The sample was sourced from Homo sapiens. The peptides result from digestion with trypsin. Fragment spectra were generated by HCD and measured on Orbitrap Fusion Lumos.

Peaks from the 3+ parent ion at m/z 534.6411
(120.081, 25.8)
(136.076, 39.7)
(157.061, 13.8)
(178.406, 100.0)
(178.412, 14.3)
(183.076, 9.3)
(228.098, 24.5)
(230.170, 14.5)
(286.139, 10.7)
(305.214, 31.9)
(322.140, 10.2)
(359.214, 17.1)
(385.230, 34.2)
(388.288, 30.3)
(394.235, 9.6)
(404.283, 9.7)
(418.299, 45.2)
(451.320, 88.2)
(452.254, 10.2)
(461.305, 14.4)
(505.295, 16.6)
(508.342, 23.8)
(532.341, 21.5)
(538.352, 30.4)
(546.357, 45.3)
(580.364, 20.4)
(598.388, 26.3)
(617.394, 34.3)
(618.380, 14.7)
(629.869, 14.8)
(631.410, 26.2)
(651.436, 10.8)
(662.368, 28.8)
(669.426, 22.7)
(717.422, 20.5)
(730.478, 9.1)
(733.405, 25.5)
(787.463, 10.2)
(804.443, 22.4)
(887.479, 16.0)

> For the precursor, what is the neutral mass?
M = (m/z − 1.00728) × 3 = 1600.901 Da.

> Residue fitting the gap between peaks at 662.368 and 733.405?
Between the peaks lies a gap of 71.037, matching alanine (A), for which the residue mass is 71.037.

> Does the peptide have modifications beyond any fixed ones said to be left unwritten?
Yes, the peptide has a TMTpro tag on the N-terminus, oxidation on M6 and a TMTpro tag on K9.

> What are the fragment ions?
451.320 -> y1 +K(tmtpro), 538.352 -> y2 +S, 651.436 -> y3 +L, 662.368 -> b3 +(tmtpro)-DLE, 733.405 -> b4 +A, 804.443 -> b5 +A, 887.479 -> b6-CH4SO, 305.214 -> tag ion

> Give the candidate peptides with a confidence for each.
(tmtpro)-DLEAAM(ox)LSK(tmtpro)
Conf.: fairly high
Close rivals: none found